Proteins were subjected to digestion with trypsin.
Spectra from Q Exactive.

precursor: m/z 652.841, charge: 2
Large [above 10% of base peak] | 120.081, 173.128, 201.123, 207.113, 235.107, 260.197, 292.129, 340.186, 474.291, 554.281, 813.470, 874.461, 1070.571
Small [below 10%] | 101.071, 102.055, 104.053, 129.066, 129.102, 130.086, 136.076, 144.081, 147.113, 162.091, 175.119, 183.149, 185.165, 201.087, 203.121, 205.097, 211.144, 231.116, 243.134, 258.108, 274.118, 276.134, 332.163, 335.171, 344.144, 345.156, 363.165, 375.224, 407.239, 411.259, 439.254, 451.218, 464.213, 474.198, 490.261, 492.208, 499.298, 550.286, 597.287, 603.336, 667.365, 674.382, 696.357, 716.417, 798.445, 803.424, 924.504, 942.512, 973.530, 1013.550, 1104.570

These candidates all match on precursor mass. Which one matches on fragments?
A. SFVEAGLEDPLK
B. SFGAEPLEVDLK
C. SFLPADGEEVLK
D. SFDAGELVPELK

Selected: B, SFGAEPLEVDLK.

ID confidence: confident
Fragment matches: a(2) 207.113, y(7) 813.470, b(3) 292.129, Imm-F 120.081, b(2) 235.107, internal PLEVD 554.281, y(10) 1070.571, y(2) 260.197, internal EPL 340.186, y(4) 474.291, y(5) 603.336, internal GA 129.066, y(3) 375.224, internal GA-CO 101.071, y(8) 942.512, y(1) 147.113, internal PL-CO 183.149, internal PL 211.144, internal PLEV 439.254, Imm-E 102.055, y(1)-H2O 129.102, y(8)-H2O 924.504, b(4) 363.165, internal FG 205.097, internal PLEVDL 667.365, y(7) 2+ 407.239, a(4) 335.171, internal GAE 258.108, y(6) 716.417, b(3)-H2O 274.118, y(9) 1013.550, internal FGA 276.134, internal AE 201.087, y(1)-NH3 130.086, internal LE 243.134, b(5)-H2O 474.198, internal EVD 344.144, a(5) 464.213, b(5) 492.208, b(4)-H2O 345.156